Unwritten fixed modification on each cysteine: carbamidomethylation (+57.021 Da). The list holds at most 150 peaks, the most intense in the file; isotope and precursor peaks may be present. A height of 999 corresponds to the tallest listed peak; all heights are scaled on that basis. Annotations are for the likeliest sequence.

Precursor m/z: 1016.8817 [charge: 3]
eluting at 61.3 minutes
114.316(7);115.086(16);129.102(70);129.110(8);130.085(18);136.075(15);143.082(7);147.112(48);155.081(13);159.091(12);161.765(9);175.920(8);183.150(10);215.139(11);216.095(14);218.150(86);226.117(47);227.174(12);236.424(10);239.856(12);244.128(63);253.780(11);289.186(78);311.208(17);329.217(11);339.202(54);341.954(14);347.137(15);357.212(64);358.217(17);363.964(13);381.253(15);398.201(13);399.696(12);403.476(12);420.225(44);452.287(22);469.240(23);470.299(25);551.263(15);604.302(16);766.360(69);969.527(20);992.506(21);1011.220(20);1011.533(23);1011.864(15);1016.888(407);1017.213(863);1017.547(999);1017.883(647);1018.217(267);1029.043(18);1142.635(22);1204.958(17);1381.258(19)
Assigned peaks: 115.086: a2 | 129.102: y1-H2O | 130.085: y1-NH3 | 136.075: imm. Y | 143.082: b2 | 147.112: y1 | 159.091: imm. W | 215.139: internal-TL | 216.095: internal-SQ | 218.150: y2 | 226.117: b3-H2O | 227.174: internal-LI | 244.128: b3 | 289.186: y3 | 329.217: a4 | 339.202: b4-H2O | 347.137: internal-SQM | 357.212: b4 | 358.217: b4 13C | 420.225: y4 | 452.287: b5-H2O | 470.299: b5 | 551.263: y5 | 766.360: y7 | 969.527: b9 | 992.506: y9 | 1011.220: p-NH3³⁺ | 1016.888: p³⁺ | 1017.213: p³⁺ 13C | 1017.547: p³⁺ 13C2 | 1017.883: p³⁺ 13C3 | 1029.043: b17²⁺
Putative peptide: AATLIQANWRGYWLRQKLISQMMAAK, 0.90
Modified residues: none
Matched intensity: 87%
Taxon: Homo sapiens
Measured neutral mass: 3047.623 Da

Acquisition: Sample source (organism): Homo sapiens. Protein cleavage by trypsin. Fragmentation by HCD.